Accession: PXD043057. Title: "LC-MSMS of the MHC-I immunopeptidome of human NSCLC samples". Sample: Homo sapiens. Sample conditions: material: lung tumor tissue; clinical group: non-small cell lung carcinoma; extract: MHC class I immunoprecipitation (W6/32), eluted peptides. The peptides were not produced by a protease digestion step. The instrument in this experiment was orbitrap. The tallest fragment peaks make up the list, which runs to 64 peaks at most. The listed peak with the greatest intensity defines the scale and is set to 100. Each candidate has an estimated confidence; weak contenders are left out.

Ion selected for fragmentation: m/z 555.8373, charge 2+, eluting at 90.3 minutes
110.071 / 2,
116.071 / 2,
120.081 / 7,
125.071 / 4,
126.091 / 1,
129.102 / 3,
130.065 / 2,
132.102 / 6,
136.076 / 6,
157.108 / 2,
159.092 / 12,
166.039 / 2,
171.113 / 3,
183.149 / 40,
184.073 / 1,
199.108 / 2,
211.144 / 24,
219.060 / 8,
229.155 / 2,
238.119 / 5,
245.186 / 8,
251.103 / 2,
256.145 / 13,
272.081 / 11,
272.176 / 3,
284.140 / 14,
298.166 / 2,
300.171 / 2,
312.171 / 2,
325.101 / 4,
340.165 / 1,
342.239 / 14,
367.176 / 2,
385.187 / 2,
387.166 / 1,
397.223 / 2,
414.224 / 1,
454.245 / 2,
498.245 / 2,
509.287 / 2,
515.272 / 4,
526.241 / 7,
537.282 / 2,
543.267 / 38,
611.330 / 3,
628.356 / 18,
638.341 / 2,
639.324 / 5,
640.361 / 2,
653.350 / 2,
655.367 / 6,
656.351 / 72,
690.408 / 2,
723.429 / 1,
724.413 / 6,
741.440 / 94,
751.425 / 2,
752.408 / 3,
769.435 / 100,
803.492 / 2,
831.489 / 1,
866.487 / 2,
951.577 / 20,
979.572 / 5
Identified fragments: y1 (132.102); W immonium (159.092); int LP-CO (183.149); int LP (211.144); y2 (245.186); y3 (342.239); int WAE (387.166); b3 (414.224); a4 (515.272); b4-NH3 (526.241); b4 (543.267); a5 (628.356); b5-H2O (638.341); b5-NH3 (639.324); b5 (656.351); a6 (741.440); b6-H2O (751.425); b6-NH3 (752.408); b6 (769.435); b7 (866.487); a8 (951.577); b8 (979.572)
Matches:
- RWAELLPLL (0.99)
Mass error: +0.3 ppm
Cleavages seen: 6 of 8
Protein: Ribonuclease inhibitor (RNH1, P13489)
Position in protein: 19-27
Organism: Homo sapiens
Precursor neutral mass: 1109.660 Da
Order taken from the database: R1-A3